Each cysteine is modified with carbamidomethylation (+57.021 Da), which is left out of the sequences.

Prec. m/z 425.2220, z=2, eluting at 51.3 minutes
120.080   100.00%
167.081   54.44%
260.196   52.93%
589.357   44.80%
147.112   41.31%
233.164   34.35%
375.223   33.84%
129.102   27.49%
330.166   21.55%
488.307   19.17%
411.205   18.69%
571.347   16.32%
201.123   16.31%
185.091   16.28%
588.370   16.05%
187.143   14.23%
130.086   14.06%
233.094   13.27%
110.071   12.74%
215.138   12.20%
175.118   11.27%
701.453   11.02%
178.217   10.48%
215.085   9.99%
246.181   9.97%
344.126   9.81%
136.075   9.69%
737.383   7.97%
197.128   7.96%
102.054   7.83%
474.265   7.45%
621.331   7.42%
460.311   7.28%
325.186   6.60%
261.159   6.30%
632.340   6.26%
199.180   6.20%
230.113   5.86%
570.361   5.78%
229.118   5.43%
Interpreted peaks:
y1+: 147.112
y2+: 260.196
y3+: 375.223
y4+: 488.307
y5+: 589.357
y1-H2O+: 129.102
y1-NH3+: 130.086
y5-H2O+: 571.347
b3-H2O+: 344.126
a1+: 102.054
a2+: 233.094
TLD internal: 330.166
Leading candidate: EMTLDLK 99%
Calculated mass: 848.4314 Da
Bond coverage: 5 of 6
Organism: Homo sapiens
Order not shown by the fragments: E1-M2

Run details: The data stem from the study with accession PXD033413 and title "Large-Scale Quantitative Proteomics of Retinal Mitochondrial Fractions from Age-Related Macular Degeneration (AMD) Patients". The sample material stems from Homo sapiens. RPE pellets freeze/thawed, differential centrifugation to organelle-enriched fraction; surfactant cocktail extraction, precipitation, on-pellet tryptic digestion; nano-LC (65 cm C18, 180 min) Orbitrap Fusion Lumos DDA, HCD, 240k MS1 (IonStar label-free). Experimental condition: material: retinal pigment epithelium, organelle-enriched fraction; clinical group: early AMD (Minnesota Grading System stage 2). Digestion protease: trypsin. Spectra were acquired on Orbitrap Fusion Lumos.